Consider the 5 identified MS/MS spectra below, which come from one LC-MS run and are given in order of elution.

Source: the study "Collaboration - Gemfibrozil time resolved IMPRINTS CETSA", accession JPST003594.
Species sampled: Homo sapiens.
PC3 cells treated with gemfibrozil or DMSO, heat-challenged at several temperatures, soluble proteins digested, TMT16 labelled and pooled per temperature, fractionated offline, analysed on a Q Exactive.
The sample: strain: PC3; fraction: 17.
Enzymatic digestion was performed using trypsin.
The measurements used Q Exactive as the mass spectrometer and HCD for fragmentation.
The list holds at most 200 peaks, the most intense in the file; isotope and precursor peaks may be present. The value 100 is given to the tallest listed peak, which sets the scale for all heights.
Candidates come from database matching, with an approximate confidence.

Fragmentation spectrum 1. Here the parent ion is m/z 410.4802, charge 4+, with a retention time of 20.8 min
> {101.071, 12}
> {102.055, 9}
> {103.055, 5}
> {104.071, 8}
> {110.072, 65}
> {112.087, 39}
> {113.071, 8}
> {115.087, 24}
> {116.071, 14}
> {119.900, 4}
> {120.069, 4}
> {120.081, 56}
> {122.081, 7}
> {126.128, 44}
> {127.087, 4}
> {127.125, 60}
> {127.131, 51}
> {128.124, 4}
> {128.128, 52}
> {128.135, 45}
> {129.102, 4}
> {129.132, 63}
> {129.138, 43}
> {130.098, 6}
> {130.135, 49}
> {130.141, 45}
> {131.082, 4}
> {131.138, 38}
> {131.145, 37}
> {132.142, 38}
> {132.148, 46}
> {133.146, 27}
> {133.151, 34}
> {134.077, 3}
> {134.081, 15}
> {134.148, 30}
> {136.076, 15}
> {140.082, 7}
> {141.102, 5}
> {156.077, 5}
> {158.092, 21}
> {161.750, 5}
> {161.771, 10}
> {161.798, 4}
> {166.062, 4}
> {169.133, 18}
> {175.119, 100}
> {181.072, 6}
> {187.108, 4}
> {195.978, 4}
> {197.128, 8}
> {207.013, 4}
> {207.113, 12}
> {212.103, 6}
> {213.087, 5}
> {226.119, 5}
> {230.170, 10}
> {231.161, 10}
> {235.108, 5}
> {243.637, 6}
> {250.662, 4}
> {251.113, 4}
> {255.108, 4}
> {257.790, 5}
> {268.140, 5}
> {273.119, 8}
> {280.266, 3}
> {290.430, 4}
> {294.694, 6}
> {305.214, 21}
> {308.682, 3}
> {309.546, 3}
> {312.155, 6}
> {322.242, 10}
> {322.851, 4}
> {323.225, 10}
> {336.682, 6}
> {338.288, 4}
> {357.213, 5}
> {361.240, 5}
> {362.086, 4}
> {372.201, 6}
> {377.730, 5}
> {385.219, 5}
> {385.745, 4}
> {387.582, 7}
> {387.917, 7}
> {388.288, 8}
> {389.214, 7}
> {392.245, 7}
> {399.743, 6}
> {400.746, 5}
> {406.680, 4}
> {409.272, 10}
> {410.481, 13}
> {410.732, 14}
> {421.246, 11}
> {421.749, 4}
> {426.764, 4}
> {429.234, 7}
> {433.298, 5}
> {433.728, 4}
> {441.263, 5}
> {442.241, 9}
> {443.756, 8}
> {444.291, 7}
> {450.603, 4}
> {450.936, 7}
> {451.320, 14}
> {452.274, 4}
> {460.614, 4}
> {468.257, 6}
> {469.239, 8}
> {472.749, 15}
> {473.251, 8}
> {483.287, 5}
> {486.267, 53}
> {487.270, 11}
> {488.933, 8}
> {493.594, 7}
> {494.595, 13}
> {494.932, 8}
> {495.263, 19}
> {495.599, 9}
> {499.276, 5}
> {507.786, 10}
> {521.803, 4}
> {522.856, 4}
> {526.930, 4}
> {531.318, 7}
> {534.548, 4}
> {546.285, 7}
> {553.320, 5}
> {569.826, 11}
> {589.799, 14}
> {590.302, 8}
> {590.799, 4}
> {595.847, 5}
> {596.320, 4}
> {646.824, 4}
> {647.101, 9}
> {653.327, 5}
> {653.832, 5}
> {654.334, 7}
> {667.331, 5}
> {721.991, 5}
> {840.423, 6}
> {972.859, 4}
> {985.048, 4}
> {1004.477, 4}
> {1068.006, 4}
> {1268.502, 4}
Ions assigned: y1 175.12, y3 389.21, y4 486.27, y4^2+ 243.64, y7^2+ 429.23, y8^2+ 472.75, y9^2+ 546.29, y10^2+ 589.80, b1^2+ 231.16, b6^2+ 499.28, b7^3+ 385.22, b10^3+ 488.93, y1-17 158.09, y2-17 273.12, y4-18 468.26, y4-17 469.24, b2-17 531.32, precursor^4+ 410.48, int. PVD 312.16, int. SQR 372.20, imm Q 101.07, imm R-17 112.09, imm F 120.08, tag ion 305.21, reporter 126.13, reporter 127.13, reporter 127.13, reporter 128.12, reporter 128.13, reporter 128.14, reporter 129.13, reporter 129.14, reporter 130.14, reporter 130.14, reporter 131.14, reporter 131.15, reporter 132.14, reporter 132.15, reporter 133.15, reporter 133.15, reporter 134.15, precursor^4+ isotope 410.73, y8^2+ isotope 473.25, y4 isotope 487.27, y10^2+ isotope 590.30, y10^2+ 2nd isotope 590.80
Peptide candidates: {"[TMTpro]-RSFSSQRPVDR": "99%"}
Chemical formula: C63[13C]7H116N22[15N]2O21 | Cleavages seen: 8 of 10 | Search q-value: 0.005 | Precursor neutral mass: 1637.892 Da

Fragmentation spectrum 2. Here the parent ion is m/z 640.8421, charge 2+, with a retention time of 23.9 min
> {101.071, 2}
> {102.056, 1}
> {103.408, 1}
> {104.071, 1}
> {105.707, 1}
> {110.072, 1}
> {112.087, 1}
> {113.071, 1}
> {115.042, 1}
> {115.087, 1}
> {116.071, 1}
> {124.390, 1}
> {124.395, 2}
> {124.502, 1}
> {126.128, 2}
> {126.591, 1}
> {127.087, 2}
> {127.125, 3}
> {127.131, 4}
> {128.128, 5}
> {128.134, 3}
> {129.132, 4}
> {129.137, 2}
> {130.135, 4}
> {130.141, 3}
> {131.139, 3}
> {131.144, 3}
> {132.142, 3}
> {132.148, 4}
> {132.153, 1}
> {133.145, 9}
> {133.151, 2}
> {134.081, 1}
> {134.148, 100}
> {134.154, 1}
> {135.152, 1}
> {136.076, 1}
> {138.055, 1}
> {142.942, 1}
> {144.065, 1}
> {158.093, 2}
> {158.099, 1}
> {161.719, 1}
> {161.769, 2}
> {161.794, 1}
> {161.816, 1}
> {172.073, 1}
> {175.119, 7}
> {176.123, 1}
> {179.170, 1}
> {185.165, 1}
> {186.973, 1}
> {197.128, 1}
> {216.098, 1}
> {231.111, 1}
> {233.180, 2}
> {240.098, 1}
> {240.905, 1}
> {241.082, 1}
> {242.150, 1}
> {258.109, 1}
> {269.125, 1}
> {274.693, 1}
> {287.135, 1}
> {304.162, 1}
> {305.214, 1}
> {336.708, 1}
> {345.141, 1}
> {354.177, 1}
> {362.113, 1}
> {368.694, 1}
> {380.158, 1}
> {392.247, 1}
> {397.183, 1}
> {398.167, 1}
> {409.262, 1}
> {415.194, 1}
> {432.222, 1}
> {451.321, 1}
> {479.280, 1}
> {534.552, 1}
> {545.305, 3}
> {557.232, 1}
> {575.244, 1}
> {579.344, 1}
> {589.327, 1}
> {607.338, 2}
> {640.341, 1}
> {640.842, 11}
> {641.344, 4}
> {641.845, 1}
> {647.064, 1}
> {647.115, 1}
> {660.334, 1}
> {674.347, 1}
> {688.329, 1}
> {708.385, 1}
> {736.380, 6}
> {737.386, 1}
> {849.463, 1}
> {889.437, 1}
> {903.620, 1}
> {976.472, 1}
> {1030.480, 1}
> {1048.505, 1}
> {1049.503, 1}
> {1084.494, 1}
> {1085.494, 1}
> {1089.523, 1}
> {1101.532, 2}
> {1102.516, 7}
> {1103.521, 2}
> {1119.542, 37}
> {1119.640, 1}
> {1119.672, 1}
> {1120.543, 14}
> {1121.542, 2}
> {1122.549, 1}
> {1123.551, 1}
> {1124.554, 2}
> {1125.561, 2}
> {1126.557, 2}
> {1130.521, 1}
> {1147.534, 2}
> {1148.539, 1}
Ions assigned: y1 175.12, y2 304.16, y3 432.22, y4 545.31, y5 674.35, y7 889.44, b1 392.25, b2 479.28, b3 607.34, b4 736.38, b5 849.46, y1-17 158.09, y2-17 287.14, y3-17 415.19, b3-18 589.33, a3 579.34, a4 708.39, precursor^2+ 640.84, int. SQE 345.14, imm Q 101.07, imm E 102.06, imm R-17 112.09, tag ion 305.21, reporter 126.13, reporter 127.13, reporter 127.13, reporter 128.13, reporter 128.13, reporter 129.13, reporter 129.14, reporter 130.14, reporter 130.14, reporter 131.14, reporter 131.14, reporter 132.14, reporter 132.15, reporter 132.15, reporter 133.15, reporter 133.15, reporter 134.15, reporter 134.15, reporter 135.15, y1 isotope 176.12, precursor^2+ isotope 641.34, precursor^2+ 2nd isotope 641.85, b4 isotope 737.39
Peptide candidates: {"[TMTpro]-SSQEIQER": "99%"}
Chemical formula: C46[13C]7H90N14[15N]2O20 | Cleavages seen: 7 of 7 | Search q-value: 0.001 | Precursor neutral mass: 1279.670 Da

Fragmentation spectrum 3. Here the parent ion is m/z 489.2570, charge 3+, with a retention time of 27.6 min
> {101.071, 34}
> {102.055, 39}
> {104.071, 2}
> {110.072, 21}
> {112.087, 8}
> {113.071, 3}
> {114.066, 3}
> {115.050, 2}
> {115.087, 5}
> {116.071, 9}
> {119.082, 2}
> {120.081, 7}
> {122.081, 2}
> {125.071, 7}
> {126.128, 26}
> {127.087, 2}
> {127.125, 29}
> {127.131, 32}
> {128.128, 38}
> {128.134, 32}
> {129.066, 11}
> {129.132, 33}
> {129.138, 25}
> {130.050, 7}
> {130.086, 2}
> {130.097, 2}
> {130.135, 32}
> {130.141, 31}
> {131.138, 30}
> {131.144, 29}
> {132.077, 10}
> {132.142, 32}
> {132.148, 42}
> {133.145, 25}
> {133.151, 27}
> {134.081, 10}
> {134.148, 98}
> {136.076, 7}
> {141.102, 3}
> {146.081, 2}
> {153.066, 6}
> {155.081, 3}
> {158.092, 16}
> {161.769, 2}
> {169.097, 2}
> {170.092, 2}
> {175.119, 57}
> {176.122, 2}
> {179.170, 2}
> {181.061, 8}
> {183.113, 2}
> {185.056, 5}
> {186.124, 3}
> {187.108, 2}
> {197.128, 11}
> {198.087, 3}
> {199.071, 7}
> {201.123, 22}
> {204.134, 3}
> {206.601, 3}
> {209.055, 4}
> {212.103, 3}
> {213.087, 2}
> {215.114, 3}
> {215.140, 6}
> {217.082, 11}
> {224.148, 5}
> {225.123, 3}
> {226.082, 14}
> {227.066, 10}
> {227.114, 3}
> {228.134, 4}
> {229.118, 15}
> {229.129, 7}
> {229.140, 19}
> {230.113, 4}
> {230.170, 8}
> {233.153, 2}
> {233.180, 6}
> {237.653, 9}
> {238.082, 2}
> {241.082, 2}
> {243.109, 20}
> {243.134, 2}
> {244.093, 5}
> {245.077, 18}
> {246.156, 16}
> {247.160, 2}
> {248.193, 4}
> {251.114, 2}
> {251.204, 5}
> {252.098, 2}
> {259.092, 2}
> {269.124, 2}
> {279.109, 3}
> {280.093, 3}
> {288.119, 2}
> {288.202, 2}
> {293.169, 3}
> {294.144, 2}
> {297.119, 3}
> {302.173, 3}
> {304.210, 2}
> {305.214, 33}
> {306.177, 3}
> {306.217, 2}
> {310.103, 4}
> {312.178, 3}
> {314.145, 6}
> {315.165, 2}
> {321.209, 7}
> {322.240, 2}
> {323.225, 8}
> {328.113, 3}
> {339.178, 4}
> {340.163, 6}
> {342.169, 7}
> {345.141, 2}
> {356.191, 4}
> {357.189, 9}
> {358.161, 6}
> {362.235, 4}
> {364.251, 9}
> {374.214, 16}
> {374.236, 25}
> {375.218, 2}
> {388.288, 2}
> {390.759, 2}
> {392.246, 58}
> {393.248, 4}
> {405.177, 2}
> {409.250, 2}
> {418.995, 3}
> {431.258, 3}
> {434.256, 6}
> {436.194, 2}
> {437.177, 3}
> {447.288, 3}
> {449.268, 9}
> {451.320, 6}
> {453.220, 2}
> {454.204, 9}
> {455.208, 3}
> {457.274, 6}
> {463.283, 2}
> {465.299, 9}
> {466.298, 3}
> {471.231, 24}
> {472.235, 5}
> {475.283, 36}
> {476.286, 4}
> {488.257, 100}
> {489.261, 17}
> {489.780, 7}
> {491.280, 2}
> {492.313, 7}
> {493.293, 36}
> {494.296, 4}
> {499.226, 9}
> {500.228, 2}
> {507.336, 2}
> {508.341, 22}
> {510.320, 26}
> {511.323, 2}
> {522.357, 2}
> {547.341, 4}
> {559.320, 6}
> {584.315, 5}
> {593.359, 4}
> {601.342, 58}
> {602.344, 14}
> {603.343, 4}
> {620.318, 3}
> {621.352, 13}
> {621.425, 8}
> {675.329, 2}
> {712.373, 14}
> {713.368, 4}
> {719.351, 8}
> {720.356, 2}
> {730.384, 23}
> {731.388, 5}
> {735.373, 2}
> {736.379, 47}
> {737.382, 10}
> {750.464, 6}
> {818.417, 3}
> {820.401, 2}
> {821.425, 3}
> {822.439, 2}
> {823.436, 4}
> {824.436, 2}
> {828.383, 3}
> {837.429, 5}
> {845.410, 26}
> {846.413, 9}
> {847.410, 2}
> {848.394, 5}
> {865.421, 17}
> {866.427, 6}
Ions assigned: y1 175.12, y2 246.16, y3 374.21, y5 601.34, y6 730.38, y7 845.41, b1 392.25, b2 493.29, b3 621.35, b4 736.38, b5 865.42, y1-17 158.09, y2-17 229.13, y3-17 357.19, y4-17 471.23, y5-17 584.32, y6-18 712.37, y7-17 828.38, b2-18 475.28, b4-17 719.35, b5-17 848.39, a1 364.25, a2 465.30, a3 593.36, a5 837.43, int. TQ-18 212.10, int. NQ-28 215.11, int. EI-28 215.14, int. DE-28 217.08, int. EI-18 225.12, int. DE-18 227.07, int. IN 228.13, int. TQ 230.11, int. NQ 243.11, int. EI 243.13, int. QD 244.09, int. DE 245.08, int. NQA 314.15, int. TQD 345.14, int. INQ 356.19, int. DEI 358.16, imm Q 101.07, imm E 102.06, imm R-17 112.09, tag ion 305.21, reporter 126.13, reporter 127.13, reporter 127.13, reporter 128.13, reporter 128.13, reporter 129.13, reporter 129.14, reporter 130.14, reporter 130.14, reporter 131.14, reporter 131.14, reporter 132.14, reporter 132.15, reporter 133.15, reporter 133.15, reporter 134.15, y1 isotope 176.12, y2 isotope 247.16, tag ion isotope 306.22, y3 isotope 375.22, b1 isotope 393.25, a2 isotope 466.30, y4-17 isotope 472.24, b2-18 isotope 476.29, b2 isotope 494.30, y5 isotope 602.34, y5 2nd isotope 603.34, b4-17 isotope 720.36, y6 isotope 731.39, b4 isotope 737.38, y7 isotope 846.41, y7 2nd isotope 847.41, b5 isotope 866.43
Peptide candidates: {"[TMTpro]-STQDEINQAR": "99%"}
Chemical formula: C53[13C]7H101N17[15N]2O23 | Cleavages seen: 8 of 9 | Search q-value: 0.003 | Precursor neutral mass: 1464.749 Da

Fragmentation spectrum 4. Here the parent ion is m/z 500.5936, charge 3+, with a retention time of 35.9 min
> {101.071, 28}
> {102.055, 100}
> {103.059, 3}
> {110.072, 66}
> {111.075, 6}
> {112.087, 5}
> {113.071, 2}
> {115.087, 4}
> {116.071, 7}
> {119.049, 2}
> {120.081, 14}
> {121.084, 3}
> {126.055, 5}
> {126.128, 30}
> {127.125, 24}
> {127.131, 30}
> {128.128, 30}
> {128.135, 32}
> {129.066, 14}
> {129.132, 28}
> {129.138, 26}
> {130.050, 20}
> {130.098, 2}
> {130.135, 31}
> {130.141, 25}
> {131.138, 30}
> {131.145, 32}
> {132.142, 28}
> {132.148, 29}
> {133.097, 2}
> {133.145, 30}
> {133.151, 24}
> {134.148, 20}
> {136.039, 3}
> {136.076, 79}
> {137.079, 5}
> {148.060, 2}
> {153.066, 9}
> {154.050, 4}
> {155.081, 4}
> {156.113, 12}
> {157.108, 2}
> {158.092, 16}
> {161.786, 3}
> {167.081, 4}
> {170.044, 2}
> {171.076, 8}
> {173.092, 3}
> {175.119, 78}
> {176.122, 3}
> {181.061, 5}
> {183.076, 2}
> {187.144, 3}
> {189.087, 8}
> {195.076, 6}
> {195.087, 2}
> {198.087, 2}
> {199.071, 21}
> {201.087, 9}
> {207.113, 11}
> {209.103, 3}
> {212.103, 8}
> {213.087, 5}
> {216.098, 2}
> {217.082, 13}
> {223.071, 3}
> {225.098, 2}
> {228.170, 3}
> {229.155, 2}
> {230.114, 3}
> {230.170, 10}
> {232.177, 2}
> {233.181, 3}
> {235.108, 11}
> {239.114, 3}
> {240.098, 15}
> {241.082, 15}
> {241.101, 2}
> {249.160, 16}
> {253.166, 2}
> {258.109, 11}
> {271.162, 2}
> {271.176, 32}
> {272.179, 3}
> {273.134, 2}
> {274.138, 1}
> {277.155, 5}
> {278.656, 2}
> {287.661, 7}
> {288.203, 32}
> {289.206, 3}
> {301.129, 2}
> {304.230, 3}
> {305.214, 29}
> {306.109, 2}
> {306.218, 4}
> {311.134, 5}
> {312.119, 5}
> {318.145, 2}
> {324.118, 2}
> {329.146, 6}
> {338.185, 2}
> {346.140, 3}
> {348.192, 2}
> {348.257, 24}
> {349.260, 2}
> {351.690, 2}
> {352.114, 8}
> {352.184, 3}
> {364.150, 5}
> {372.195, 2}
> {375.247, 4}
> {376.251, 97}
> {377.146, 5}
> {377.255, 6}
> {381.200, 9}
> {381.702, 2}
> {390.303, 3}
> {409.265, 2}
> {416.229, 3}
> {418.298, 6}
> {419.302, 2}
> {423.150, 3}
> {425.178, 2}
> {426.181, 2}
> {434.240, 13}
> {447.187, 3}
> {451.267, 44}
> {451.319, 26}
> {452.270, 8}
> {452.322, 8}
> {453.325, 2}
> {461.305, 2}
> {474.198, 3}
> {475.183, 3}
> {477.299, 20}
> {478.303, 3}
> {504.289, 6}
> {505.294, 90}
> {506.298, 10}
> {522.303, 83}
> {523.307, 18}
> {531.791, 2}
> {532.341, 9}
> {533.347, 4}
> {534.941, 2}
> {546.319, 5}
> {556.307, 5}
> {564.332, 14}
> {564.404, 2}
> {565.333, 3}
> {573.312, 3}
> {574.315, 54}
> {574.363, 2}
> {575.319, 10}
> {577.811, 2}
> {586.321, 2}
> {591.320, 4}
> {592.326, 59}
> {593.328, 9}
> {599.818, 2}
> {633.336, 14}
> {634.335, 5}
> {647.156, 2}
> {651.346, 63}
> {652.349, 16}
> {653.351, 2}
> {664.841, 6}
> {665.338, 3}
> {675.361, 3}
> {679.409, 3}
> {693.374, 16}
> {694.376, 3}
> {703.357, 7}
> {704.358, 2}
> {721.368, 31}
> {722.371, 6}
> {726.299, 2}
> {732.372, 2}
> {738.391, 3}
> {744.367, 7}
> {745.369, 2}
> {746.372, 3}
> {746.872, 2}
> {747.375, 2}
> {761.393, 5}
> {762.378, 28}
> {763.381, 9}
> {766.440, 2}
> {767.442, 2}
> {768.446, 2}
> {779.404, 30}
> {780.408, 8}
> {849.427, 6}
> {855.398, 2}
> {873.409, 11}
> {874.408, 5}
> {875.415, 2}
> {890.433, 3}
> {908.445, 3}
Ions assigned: y1 175.12, y2 288.20, y3 451.27, y4 522.30, y5 651.35, y6 779.40, y7 908.45, b1 376.25, b2 505.29, b3 592.33, b4 721.37, b5 849.43, y1-18 157.11, y1-17 158.09, y2-17 271.18, y3-17 434.24, y4-18 504.29, y5-18 633.34, y6-18 761.39, y6-17 762.38, y6-18^2+ 381.20, y7-18 890.43, b3-18 574.32, b4-18 703.36, a1 348.26, a2 477.30, a3 564.33, a4 693.37, int. EA-28 173.09, int. EA-18 183.08, int. ES-28 189.09, int. ES-18 199.07, int. EA 201.09, int. AY-28 207.11, int. ES 217.08, int. EQ-28 230.11, int. AY 235.11, int. EQ-18 240.10, int. YL-28 249.16, int. EQ 258.11, int. YL 277.16, int. QEA-18 311.13, int. QEA 329.15, int. EAY-18 346.14, int. AYL 348.19, int. EAY 364.15, imm Q 101.07, imm E 102.06, imm R-17 112.09, imm Y 136.08, tag ion 305.21, reporter 126.13, reporter 127.13, reporter 127.13, reporter 128.13, reporter 128.14, reporter 129.13, reporter 129.14, reporter 130.14, reporter 130.14, reporter 131.14, reporter 131.15, reporter 132.14, reporter 132.15, reporter 133.15, reporter 133.15, reporter 134.15, imm E isotope 103.06, imm Y isotope 137.08, y1 isotope 176.12, int. EQ-18 isotope 241.10, y2-17 isotope 272.18, y2 isotope 289.21, tag ion isotope 306.22, a1 isotope 349.26, b1 isotope 377.26, y6-18^2+ isotope 381.70, y3 isotope 452.27, a2 isotope 478.30, b2 isotope 506.30, y4 isotope 523.31, a3 isotope 565.33, b3-18 isotope 575.32, b3 isotope 593.33, y5-18 isotope 634.34, y5 isotope 652.35, y5 2nd isotope 653.35, a4 isotope 694.38, b4-18 isotope 704.36, b4 isotope 722.37, y6-17 isotope 763.38, y6 isotope 780.41
Peptide candidates: {"[TMTpro]-AESEQEAYLR": "99%"}
Chemical formula: C58[13C]7H103N15[15N]2O23 | Cleavages seen: 9 of 9 | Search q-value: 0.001 | Precursor neutral mass: 1498.759 Da

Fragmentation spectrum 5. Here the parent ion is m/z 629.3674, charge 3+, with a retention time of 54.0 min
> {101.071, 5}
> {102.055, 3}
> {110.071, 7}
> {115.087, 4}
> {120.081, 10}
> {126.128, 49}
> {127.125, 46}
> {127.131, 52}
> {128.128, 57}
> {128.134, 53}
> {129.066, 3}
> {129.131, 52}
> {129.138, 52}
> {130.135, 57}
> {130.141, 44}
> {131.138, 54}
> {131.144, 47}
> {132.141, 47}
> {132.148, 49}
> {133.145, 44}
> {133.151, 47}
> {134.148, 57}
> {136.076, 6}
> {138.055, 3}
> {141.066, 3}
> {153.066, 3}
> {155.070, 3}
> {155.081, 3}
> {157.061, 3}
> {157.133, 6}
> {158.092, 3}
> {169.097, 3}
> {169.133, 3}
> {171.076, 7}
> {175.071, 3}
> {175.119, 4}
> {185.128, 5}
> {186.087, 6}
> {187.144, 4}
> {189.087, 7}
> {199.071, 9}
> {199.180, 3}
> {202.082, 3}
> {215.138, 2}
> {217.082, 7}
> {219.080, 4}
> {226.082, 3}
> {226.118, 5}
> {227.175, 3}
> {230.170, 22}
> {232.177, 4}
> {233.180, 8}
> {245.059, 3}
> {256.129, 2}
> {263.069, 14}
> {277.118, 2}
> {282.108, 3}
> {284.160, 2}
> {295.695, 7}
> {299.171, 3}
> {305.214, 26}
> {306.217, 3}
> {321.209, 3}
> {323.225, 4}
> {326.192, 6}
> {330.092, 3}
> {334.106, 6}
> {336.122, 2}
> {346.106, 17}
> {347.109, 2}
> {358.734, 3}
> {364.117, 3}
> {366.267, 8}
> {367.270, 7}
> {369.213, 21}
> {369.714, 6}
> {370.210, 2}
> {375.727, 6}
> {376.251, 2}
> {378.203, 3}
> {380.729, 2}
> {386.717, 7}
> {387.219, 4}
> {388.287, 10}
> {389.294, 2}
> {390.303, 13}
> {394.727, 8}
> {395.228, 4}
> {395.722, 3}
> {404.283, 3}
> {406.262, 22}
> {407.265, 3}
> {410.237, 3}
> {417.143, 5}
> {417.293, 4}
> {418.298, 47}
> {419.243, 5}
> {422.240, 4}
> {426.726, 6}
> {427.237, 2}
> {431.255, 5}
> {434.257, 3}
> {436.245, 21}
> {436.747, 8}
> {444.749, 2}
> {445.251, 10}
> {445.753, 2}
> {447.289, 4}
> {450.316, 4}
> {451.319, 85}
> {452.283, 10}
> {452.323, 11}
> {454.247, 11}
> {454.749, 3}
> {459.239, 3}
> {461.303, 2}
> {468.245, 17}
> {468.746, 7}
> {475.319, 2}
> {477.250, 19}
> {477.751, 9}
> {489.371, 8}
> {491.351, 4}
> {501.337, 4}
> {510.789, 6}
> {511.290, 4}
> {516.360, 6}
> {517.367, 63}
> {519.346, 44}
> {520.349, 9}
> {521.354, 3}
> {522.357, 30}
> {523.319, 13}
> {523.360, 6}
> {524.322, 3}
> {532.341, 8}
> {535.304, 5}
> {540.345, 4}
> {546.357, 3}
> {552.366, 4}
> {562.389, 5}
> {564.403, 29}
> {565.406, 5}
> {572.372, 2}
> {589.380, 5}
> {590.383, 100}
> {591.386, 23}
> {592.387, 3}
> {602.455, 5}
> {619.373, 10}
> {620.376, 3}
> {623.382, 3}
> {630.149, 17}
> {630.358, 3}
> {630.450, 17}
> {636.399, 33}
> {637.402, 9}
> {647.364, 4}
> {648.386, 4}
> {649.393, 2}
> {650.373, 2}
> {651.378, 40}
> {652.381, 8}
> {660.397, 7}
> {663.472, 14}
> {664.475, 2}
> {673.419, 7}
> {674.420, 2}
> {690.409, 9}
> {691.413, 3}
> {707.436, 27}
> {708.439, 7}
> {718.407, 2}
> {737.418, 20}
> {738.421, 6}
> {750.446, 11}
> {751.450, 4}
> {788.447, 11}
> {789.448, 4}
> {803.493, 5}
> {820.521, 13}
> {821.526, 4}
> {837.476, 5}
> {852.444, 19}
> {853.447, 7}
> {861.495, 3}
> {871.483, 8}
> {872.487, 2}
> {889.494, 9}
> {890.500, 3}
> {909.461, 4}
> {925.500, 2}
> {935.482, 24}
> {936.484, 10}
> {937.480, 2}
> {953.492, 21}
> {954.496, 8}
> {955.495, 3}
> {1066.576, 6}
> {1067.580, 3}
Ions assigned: y1 451.32, y2 522.36, y3 636.40, y4 707.44, y5 820.52, b1 406.26, b2 519.35, b3 590.38, b4 737.42, b5 852.44, b6 953.49, b7 1066.58, y3-17 619.37, y4-17 690.41, y5-17 803.49, b2-18 501.34, b3-18 572.37, b4-64 673.42, b5-64 788.45, b6-64 889.49, b6-18 935.48, a2 491.35, a3 562.39, a6 925.50, int. LAN 299.17, int. AM[Oxidation]D 334.11, int. M[Oxidation]DT-18 346.11, int. M[Oxidation]DT 364.12, int. LANA 370.21, tag ion 305.21, reporter 126.13, reporter 127.13, reporter 127.13, reporter 128.13, reporter 128.13, reporter 129.13, reporter 129.14, reporter 130.14, reporter 130.14, reporter 131.14, reporter 131.14, reporter 132.14, reporter 132.15, reporter 133.15, reporter 133.15, reporter 134.15, tag ion isotope 306.22, int. M[Oxidation]DT-18 isotope 347.11, b1 isotope 407.27, y1 isotope 452.32, b2 isotope 520.35, b2 2nd isotope 521.35, y2 isotope 523.36, b3 isotope 591.39, b3 2nd isotope 592.39, y3-17 isotope 620.38, y3 isotope 637.40, b4-64 isotope 674.42, y4-17 isotope 691.41, y4 isotope 708.44, b4 isotope 738.42, b5-64 isotope 789.45, y5 isotope 821.53, b5 isotope 853.45, b6-64 isotope 890.50, b6-18 isotope 936.48, b6-18 2nd isotope 937.48, b6 isotope 954.50, b6 2nd isotope 955.50, b7 isotope 1067.58
Peptide candidates: {"[TMTpro]-TLAM[Oxidation]DTILANAK[TMTpro]": "99%"}
Chemical formula: C70[13C]14H146N16[15N]4O25S | Cleavages seen: 11 of 11 | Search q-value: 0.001 | Precursor neutral mass: 1885.080 Da